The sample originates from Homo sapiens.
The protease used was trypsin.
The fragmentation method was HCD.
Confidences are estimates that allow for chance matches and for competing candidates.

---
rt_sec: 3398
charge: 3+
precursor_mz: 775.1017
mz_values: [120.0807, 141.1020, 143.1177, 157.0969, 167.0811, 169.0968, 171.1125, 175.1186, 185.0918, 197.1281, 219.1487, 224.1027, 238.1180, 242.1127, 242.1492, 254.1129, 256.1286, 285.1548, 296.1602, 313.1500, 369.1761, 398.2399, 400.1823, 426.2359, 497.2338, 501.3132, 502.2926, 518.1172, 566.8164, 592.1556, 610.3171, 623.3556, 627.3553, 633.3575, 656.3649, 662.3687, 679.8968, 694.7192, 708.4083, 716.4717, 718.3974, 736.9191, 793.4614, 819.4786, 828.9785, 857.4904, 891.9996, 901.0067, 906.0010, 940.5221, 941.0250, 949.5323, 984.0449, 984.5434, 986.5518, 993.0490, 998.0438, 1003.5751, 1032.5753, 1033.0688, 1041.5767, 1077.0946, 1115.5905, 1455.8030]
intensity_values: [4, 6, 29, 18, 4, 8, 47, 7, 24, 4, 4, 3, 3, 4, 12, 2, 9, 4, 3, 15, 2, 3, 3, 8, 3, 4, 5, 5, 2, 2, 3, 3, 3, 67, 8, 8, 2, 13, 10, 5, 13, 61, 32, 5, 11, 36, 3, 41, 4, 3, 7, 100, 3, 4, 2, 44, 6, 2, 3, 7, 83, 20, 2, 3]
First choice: AVAPSPSGAIGGLLEQFARGVGLR
Confidence: secure, 99%
Explained intensity: 84%; Bonds covered: 16 of 23; Source protein: Phosphatidylinositol-3,5-bisphosphate 3-phosphatase MTMR14 (MTMR14, Q8NCE2); Neutral mass: 2322.283 Da
Peaks accounted for: 175.12 y1; 501.31 y5; 1003.58 y9; 502.29 y9++; 566.82 y10++; 623.36 y11++; 679.90 y12++; 708.41 y13++; 736.92 y14++; 793.46 y15++; 828.98 y16++; 857.49 y17++; 901.01 y18++; 949.53 y19++; 993.05 y20++; 1041.58 y21++; 694.72 y21+++; 1077.09 y22++; 718.40 y22+++; 171.11 b2; 242.15 b3; 426.24 b5; 610.32 b7; 986.55 y9-NH3; 1115.59 y10-NH3; 1455.80 y14-NH3; 892.00 y18-H2O++; 941.03 y19-NH3++; 984.04 y20-H2O++; 984.54 y20-NH3++; 1032.58 y21-H2O++; 1033.07 y21-NH3++; 143.12 a2; 398.24 a5; 141.10 int(AP-CO); 157.10 int(GV); 167.08 int(PS-H2O); 169.10 int(AP); 185.09 int(PS); 224.10 int(PSG-H2O); 238.12 int(APS-H2O); 242.11 int(PSG); 256.13 int(APS); 313.15 int(PSGA); 369.18 int(PSPS); 497.23 int(PSPSGA); 120.08 immonium F